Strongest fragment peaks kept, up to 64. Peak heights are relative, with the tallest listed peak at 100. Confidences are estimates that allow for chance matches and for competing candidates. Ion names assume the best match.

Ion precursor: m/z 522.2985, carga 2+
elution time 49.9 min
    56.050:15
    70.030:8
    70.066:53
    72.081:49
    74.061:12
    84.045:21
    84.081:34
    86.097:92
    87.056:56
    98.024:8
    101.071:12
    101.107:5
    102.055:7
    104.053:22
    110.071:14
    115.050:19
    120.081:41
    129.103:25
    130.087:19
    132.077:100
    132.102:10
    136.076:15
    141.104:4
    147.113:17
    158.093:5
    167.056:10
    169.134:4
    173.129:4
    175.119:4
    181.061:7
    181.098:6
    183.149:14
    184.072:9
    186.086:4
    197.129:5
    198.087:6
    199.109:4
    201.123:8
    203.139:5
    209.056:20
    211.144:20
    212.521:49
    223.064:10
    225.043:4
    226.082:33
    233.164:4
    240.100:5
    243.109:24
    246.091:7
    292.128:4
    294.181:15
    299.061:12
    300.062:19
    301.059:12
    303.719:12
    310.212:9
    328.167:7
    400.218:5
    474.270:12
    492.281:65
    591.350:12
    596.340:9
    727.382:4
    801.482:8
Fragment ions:
mz,ion
147.113,y1 +K
294.181,y2 +F
492.281,y4 +PT
591.350,y5 +V
801.482,y7 +PI
243.109,b2 +NQ
129.103,y1-H2O
130.087,y1-NH3
474.270,y4-H2O
226.082,b2-NH3
87.056,a1
169.134,internal VP-CO
181.098,internal PT-H2O
183.149,internal PI-CO
197.129,internal VP
199.109,internal PT
211.144,internal PI
310.212,internal PIV
70.066,imm. P
72.081,imm. V
74.061,imm. T
84.045,imm. Q-NH3
84.081,imm. K-NH3
86.097,imm. L/I
101.071,imm. Q
101.107,imm. K
120.081,imm. F
Plausible peptides:
1. NQPIVPTFK - 99%
Explained intensity: 59%
Bonds covered: 5 of 8
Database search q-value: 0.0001
Order taken from the database: N1-Q2, P3-I4, P6-T7

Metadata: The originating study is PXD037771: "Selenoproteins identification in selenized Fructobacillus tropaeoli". Species of origin: Fructobacillus tropaeoli. Sample details: strain: CRL 2034; material: cell-free extract; medium: MRSf; time: 24 h growth; extract: size-exclusion chromatography selenium peak fraction, trypsin digest. Enzyme used for proteolysis: trypsin. MS2 spectra: HCD, acquired on Q Exactive HF.